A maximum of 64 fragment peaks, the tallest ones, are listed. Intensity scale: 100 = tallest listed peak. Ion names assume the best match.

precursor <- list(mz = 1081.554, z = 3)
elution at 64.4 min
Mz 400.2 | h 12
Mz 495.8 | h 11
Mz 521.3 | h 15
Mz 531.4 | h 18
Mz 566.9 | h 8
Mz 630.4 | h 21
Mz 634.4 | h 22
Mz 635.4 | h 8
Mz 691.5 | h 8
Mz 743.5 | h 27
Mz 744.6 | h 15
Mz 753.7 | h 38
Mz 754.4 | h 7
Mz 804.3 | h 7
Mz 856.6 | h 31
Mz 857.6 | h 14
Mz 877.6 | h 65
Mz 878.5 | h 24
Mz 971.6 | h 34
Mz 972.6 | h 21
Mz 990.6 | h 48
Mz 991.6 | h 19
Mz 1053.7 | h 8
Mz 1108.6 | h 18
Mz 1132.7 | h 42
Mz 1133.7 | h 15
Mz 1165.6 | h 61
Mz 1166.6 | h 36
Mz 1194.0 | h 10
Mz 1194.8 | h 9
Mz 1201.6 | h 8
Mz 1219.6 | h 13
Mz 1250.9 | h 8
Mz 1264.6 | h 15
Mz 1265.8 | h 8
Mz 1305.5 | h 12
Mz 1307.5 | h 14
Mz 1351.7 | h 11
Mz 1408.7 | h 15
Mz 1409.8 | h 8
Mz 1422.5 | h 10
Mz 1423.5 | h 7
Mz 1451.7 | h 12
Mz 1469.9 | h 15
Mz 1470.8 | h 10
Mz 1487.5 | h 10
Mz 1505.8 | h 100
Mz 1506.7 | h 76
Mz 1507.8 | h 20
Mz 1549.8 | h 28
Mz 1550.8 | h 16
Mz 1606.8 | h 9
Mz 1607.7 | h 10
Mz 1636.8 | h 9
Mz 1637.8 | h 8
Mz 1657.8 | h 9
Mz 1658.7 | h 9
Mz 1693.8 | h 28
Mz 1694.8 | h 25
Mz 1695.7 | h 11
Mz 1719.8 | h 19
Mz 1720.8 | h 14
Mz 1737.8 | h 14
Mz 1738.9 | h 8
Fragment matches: y(3) (400.2), y(5) (630.4), y(6) (743.5), y(7) (856.6), y(8) (971.6), y(9) (1108.6), y(10) (1165.6), y(11) (1264.6), y(12) (1351.7), y(13) (1408.7), y(14) (1505.8), y(14)++ (753.7), y(15) (1606.8), y(15)++ (804.3), y(16) (1693.8), y(27)++ (1305.5), b(2) (521.3), b(3) (634.4), b(4) (691.5), b(6) (877.6), b(7) (990.6), b(9) (1132.7), b(9)++ (566.9), b(10) (1219.6), b(14) (1549.8), b(15) (1636.8), b(16) (1737.8), b(23)++ (1194.0), b(24)++ (1250.9), b(25)++ (1307.5), b(27)++ (1422.5), b(10)-H2O (1201.6), b(3) isotope (635.4), y(6) isotope (744.6), y(7) isotope (857.6), b(6) isotope (878.5), b(7) isotope (991.6), b(9) isotope (1133.7), y(10) isotope (1166.6), y(11) isotope (1265.8), y(13) isotope (1409.8), y(14) isotope (1506.7), b(14) isotope (1550.8), y(15) isotope (1607.7), b(15) isotope (1637.8), y(16) isotope (1694.8), b(16) isotope (1738.9)
Putative peptide: (itraq8)-SEIGGELAASSSGVSTPGSVGHDIITEQPR
Posterior probability: 0.99
Bonds covered: 20 of 29
Protein match: Huntingtin (Htt, P51111)
Measured neutral mass: 3241.640 Da
Order not fixed by the main ion series: S1-E2, G5-E6, S11-V14, T26-E27, Q28-R30

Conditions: Sample organism: Rattus rattus. Recorded for this sample: material: INS-1E insulinoma cells; strain: INS-1E. Digest: trypsin. Measured on LTQ Orbitrap Velos (CID). The fragment scans are low resolution (about ±0.5 m/z).